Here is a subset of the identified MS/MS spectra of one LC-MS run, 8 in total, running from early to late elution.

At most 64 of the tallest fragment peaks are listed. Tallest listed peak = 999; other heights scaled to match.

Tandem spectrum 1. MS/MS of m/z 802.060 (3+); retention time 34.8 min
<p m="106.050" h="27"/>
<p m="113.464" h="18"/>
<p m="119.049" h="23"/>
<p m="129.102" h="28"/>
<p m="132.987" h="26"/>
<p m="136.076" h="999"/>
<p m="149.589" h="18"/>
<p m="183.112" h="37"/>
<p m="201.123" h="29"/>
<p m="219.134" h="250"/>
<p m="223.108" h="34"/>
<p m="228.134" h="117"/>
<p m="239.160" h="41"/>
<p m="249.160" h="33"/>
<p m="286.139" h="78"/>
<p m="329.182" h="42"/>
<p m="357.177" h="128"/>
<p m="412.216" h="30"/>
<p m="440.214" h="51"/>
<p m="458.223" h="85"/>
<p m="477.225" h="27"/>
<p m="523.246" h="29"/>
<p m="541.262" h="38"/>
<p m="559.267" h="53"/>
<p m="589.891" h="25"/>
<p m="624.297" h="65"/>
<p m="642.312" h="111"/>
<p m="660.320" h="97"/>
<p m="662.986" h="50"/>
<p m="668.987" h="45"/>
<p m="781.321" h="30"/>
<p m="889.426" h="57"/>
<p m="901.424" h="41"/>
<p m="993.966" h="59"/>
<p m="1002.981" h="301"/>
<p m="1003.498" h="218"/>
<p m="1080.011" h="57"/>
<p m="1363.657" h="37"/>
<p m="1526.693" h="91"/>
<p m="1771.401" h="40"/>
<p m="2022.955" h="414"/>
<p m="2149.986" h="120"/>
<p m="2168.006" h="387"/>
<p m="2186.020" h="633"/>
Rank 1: AGVETTTPSKQSNNKYAASSYLS (good, 90%)
Theoretical neutral mass: 2403.1554 Da | Intensity explained: 77% | Residues whose order the peaks leave open: A1-V3, P8-A17, A18-S20
Fragment ions: 136.076 is Y immonium; 2186.020 is b21; 2022.955 is b20; 2168.006 is b21-H2O; 1002.981 is b20-H2O++; 219.134 is y2; 357.177 is b4; 228.134 is b3; 642.312 is b7-H2O; 660.320 is b7; 458.223 is b5; 286.139 is internal GVE; 889.426 is b17++; 1080.011 is y20-H2O++; 559.267 is b6; 440.214 is b5-H2O; 329.182 is a4; 541.262 is b6-H2O; 201.123 is y2-H2O; 106.050 is y1

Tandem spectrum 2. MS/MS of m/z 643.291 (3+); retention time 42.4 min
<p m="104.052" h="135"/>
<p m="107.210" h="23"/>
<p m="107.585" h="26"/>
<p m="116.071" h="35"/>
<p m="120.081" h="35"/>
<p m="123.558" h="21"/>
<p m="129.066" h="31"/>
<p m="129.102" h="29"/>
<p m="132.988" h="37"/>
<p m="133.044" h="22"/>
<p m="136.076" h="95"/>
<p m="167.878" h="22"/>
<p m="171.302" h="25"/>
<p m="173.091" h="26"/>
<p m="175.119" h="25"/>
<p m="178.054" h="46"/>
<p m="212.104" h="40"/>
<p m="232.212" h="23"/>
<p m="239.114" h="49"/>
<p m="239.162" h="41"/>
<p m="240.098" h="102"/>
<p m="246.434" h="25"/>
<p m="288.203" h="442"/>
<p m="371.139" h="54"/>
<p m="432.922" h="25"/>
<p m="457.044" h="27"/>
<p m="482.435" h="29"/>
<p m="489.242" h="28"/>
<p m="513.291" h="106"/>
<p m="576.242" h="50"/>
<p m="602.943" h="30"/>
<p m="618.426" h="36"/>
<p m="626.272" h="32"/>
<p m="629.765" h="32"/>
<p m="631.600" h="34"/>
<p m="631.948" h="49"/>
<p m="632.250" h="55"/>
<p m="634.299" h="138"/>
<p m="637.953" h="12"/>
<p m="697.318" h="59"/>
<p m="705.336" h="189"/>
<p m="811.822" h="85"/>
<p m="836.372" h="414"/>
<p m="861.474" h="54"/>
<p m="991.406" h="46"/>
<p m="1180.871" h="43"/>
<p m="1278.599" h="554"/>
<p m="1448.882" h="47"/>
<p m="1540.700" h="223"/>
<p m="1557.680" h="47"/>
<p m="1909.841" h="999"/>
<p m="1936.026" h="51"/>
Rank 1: QQMFDARNTMAAC(cam)DLR (firm, 99%)
Theoretical neutral mass: 1926.8499 Da | Intensity explained: 53% | Residues whose order the peaks leave open: Q1-M3, A6-T9, A12-D14
Fragment ions: 1278.599 is y11; 288.203 is y2; 836.372 is y7; 1540.700 is y13; 705.336 is y6; 634.299 is y5; 104.052 is M immonium; 240.098 is b2-NH3; 811.822 is b14-H2O++; 697.318 is y12++; 632.250 is b5-H2O; 371.139 is b3-NH3; 239.114 is b2-H2O; 120.081 is F immonium; 175.119 is y1; 133.044 is C(cam) immonium

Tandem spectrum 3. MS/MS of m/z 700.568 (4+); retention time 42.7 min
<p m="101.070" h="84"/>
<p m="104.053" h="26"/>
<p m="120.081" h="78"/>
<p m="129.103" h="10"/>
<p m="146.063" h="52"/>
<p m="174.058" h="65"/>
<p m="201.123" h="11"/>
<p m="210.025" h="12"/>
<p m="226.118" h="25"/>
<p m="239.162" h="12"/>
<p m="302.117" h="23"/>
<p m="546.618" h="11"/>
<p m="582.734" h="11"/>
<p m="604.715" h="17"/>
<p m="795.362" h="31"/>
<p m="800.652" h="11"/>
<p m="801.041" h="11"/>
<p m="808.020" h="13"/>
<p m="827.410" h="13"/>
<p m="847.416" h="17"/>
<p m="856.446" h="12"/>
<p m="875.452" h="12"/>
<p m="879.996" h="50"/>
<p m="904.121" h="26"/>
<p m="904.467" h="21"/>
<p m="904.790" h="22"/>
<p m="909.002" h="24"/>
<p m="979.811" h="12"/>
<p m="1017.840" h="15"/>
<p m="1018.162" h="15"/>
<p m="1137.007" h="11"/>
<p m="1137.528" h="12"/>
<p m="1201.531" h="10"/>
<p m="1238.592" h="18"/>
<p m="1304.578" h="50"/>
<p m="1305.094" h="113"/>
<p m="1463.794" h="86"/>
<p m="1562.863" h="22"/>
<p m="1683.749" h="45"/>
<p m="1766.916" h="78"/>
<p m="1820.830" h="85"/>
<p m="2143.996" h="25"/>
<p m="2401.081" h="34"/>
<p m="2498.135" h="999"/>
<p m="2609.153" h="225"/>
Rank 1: (ac)-MQPQESHVHYSRWEDGSRDGVSLG (good, 90%)
Theoretical neutral mass: 2798.2467 Da | Intensity explained: 74% | Residues whose order the peaks leave open: S6-V8, Y10-D15, G16-G24
Fragment ions: 2498.135 is y22; 2609.153 is y23-NH3; 1305.094 is y23-NH3++; 1820.830 is y16; 101.070 is Q immonium; 174.058 is b1; 146.063 is a1; 1304.578 is y23-H2O++; 1683.749 is y15; 2401.081 is y21; 104.053 is M immonium; 226.118 is internal QP; 2143.996 is y19; 302.117 is b2; 847.416 is y9; 801.041 is y21+++; 201.123 is internal SL; 1137.007 is y20++

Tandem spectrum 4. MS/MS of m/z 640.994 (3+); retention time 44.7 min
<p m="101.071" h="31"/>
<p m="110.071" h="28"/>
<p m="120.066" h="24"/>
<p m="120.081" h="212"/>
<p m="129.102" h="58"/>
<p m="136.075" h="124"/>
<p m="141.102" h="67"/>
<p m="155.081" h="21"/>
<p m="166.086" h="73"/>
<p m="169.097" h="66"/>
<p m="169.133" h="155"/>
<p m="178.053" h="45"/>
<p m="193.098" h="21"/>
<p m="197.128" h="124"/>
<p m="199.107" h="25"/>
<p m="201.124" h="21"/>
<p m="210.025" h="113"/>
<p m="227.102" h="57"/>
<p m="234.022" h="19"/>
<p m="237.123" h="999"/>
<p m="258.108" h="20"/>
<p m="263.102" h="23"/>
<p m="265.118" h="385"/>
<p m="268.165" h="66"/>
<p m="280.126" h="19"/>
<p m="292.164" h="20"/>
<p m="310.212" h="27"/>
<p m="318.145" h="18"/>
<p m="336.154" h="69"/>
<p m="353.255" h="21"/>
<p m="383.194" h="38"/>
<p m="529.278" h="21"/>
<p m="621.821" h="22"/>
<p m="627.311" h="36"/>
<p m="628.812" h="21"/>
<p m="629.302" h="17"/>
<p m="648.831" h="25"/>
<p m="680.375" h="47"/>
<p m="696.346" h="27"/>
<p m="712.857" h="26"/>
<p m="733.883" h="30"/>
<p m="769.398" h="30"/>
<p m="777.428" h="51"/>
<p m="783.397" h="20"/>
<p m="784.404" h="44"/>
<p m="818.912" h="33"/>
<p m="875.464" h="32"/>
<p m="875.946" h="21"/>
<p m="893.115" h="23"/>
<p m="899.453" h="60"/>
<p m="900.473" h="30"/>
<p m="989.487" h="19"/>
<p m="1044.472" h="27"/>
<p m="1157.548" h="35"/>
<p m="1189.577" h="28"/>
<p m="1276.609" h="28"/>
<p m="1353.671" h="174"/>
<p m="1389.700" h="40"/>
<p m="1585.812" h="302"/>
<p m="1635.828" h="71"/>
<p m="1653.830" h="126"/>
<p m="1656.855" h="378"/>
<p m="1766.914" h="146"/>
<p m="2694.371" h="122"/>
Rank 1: TYAPVISAEKAYHEQLT (firm, 99%)
Theoretical neutral mass: 1919.9629 Da | Intensity explained: 61% | Residues whose order the peaks leave open: T1-Y2, P4-V5, A8-E9, K10-Y12, H13-L16
Fragment ions: 237.123 is a2; 265.118 is b2; 1656.855 is y15; 1585.812 is y14; 169.133 is internal PV-CO; 136.075 is Y immonium; 197.128 is internal PV; 336.154 is b3; 141.102 is internal AP-CO; 169.097 is internal AP; 268.165 is internal APV; 784.404 is y14-H2O++; 1389.700 is y12; 627.311 is y5; 101.071 is Q immonium; 110.071 is H immonium; 1276.609 is y11; 1189.577 is y10; 310.212 is internal PVI; 120.066 is y1; 529.278 is y14+++; 201.124 is internal IS; 258.108 is internal EQ; 989.487 is y8; 318.145 is b3-H2O

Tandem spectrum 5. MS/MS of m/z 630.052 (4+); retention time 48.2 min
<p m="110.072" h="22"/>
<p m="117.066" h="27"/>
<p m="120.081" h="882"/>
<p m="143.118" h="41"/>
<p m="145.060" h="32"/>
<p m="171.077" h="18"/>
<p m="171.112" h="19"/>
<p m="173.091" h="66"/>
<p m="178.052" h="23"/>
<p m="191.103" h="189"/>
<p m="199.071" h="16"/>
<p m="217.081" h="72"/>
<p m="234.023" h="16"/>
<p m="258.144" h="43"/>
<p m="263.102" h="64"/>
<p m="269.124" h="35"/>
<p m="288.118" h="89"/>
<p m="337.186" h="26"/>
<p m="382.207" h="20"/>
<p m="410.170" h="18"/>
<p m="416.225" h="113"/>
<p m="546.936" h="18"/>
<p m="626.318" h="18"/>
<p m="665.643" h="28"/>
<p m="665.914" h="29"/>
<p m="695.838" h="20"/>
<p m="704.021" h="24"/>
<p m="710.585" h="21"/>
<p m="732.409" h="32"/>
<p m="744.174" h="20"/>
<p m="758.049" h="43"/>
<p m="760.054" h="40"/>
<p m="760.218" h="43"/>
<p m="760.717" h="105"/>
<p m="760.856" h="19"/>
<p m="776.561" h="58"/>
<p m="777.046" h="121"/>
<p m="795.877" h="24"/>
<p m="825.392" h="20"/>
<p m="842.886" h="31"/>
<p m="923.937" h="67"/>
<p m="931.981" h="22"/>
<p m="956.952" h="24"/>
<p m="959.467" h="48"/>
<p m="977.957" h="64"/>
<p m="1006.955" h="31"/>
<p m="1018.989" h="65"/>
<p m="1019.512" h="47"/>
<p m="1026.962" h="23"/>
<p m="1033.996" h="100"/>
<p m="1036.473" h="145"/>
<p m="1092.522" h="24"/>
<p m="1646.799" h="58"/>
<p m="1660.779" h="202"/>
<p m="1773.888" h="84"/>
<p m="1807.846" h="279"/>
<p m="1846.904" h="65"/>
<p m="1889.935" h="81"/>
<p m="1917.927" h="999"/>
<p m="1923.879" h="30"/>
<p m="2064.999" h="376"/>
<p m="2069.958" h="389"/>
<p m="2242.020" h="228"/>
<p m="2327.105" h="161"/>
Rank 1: SGIGTLDGFRHRHPDEAAFFDTA (good, 90%)
Theoretical neutral mass: 2516.1833 Da | Intensity explained: 60% | Residues whose order the peaks leave open: S1-G2, G4-D15, E16-A17, F20-D21, T22-A23
Fragment ions: 1917.927 is b18; 120.081 is F immonium; 2064.999 is b19; 2242.020 is y20-H2O; 191.103 is y2; 2327.105 is b21; 288.118 is y3-H2O; 1889.935 is a18; 217.081 is internal DT; 923.937 is b17++; 173.091 is y2-H2O; 1846.904 is b17; 263.102 is internal FD; 1646.799 is b15; 959.467 is b18++; 258.144 is b3; 143.118 is internal GI-CO; 145.060 is b2; 117.066 is a2; 110.072 is H immonium; 171.112 is internal GI; 410.170 is internal FFD; 626.318 is b7-H2O; 199.071 is internal DT-H2O

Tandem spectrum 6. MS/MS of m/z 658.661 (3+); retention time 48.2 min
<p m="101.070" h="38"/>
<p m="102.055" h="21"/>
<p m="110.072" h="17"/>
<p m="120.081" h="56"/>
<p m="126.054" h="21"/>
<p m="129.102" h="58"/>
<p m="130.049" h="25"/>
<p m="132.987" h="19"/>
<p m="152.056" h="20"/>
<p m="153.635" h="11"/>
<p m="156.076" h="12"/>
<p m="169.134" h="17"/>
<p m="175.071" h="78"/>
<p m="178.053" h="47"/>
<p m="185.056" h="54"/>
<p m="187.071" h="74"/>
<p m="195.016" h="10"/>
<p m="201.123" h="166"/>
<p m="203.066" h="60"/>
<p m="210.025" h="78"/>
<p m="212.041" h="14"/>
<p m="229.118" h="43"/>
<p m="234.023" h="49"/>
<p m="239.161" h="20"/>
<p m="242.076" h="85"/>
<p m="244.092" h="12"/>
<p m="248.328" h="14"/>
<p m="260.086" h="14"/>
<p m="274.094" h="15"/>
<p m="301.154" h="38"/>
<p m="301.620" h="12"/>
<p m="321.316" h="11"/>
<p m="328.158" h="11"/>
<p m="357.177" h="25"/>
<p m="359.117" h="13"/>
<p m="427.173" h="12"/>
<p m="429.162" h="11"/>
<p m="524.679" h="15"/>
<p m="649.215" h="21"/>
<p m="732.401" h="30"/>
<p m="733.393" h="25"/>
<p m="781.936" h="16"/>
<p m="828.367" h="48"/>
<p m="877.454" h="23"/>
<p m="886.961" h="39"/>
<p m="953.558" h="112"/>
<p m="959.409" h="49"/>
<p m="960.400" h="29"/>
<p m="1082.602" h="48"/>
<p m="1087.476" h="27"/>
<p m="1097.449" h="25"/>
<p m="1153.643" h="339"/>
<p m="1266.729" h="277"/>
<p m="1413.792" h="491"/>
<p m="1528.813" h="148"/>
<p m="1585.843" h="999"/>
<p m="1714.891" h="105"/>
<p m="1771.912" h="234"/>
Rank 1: DSGEGDFLAEGGGVRGPRVV (good, 90%)
Theoretical neutral mass: 1972.9603 Da | Intensity explained: 74% | Residues whose order the peaks leave open: D1-S2, G11-V20
Fragment ions: 1585.843 is y16; 1413.792 is y14; 1153.643 is y12; 1266.729 is y13; 1771.912 is y18; 1528.813 is y15; 953.558 is y10; 1714.891 is y17; 242.076 is b3-H2O; 175.071 is a2; 187.071 is internal GE; 203.066 is b2; 120.081 is F immonium; 185.056 is b2-H2O; 1082.602 is y11; 877.454 is y18-H2O++; 102.055 is E immonium; 260.086 is b3; 359.117 is internal GEGD; 244.092 is internal GEG

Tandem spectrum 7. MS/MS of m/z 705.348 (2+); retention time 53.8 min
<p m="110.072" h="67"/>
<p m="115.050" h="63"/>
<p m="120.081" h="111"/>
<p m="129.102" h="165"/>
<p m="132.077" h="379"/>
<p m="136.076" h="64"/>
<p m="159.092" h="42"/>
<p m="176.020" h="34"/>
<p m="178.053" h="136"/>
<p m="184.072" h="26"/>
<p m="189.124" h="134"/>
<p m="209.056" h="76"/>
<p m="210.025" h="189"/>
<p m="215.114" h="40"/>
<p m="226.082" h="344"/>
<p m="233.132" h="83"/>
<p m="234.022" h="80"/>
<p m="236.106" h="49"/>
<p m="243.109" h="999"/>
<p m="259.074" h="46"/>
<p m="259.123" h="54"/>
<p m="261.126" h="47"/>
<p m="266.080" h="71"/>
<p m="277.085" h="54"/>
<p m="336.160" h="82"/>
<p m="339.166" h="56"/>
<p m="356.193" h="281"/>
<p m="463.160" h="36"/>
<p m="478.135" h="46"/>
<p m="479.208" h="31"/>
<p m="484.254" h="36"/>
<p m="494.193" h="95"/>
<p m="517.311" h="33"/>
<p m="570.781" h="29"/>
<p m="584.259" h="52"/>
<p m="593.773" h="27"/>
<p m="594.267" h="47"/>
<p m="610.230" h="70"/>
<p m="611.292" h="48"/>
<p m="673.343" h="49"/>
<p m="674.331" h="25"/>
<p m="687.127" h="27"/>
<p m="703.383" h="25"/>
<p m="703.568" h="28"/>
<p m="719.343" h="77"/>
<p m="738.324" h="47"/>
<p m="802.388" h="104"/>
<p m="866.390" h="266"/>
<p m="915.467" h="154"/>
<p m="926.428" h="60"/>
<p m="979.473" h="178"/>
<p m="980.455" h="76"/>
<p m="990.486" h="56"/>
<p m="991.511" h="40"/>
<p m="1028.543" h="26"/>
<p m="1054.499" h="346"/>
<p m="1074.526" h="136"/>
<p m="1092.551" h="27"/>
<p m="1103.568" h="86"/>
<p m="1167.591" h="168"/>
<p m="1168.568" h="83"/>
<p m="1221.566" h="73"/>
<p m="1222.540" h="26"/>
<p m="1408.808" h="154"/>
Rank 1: NQIGAKFWEM(ox)IG (good, 90%)
Theoretical neutral mass: 1408.6809 Da | Intensity explained: 53% | Residues whose order the peaks leave open: N1-Q2, G4-A5, K6-E9, I11-G12
Fragment ions: 243.109 is b2; 1054.499 is y9; 226.082 is b2-NH3; 356.193 is b3; 979.473 is y8-H2O; 1167.591 is y10; 1074.526 is b9; 189.124 is y2; 120.081 is F immonium; 233.132 is internal M(ox)I-CO; 336.160 is y3; 980.455 is y8-NH3; 1221.566 is b10; 610.230 is internal FWEM(ox); 926.428 is y7; 339.166 is b3-NH3; 277.085 is internal EM(ox); 611.292 is b10++; 261.126 is internal M(ox)I; 259.074 is internal EM(ox)-H2O; 159.092 is W immonium; 215.114 is a2; 484.254 is b5

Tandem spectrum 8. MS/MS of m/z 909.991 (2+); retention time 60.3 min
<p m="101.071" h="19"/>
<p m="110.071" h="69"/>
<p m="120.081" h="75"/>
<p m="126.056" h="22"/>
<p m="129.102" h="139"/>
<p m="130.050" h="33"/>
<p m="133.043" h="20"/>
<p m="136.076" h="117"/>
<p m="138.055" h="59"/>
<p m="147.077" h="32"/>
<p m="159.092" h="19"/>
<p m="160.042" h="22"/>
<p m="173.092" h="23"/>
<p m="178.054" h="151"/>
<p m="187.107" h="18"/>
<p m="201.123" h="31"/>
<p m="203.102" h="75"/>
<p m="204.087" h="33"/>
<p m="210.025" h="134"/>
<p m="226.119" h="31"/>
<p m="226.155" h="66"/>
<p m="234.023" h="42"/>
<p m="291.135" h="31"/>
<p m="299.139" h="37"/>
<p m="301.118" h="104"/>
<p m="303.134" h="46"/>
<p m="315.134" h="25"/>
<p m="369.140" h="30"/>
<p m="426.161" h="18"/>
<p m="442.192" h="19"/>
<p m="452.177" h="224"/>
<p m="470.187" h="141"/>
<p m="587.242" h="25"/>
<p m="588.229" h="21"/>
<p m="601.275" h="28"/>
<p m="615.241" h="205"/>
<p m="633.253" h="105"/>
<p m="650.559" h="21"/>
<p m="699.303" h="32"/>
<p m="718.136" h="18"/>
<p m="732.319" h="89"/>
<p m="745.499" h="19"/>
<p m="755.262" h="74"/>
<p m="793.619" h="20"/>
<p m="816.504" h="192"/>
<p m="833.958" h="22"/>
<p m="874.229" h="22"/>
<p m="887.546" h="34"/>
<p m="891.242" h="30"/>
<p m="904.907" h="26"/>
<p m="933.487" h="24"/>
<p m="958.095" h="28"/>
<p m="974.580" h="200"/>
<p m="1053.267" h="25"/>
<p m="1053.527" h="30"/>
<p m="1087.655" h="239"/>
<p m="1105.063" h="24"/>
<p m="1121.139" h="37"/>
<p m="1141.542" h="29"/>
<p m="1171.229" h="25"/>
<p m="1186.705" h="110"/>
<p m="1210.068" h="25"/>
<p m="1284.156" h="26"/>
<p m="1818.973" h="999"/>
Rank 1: (pyro)-QEQTYVISAPKIFRVG (good, 90%)
Theoretical neutral mass: 1817.9676 Da | Intensity explained: 57% | Residues whose order the peaks leave open: Q1-Q3, P10-G16
Fragment ions: 1818.973 is precursor; 1087.655 is y10; 452.177 is b4-H2O; 615.241 is b5-H2O; 974.580 is y9; 816.504 is y7; 470.187 is b4; 136.076 is Y immonium; 633.253 is b5; 732.319 is b6; 120.081 is F immonium; 887.546 is y8; 369.140 is b3; 442.192 is a4; 101.071 is Q immonium

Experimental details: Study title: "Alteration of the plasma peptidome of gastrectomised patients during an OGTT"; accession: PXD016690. Organism of origin: Homo sapiens. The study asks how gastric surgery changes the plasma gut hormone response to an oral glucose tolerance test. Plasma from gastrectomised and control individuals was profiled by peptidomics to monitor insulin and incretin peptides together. Conditions of this sample: material: blood plasma; extract: acetonitrile precipitation and HLB solid-phase extraction (peptides). A protease was not used on the sample before the peptides were measured. Source instrument: Q Exactive.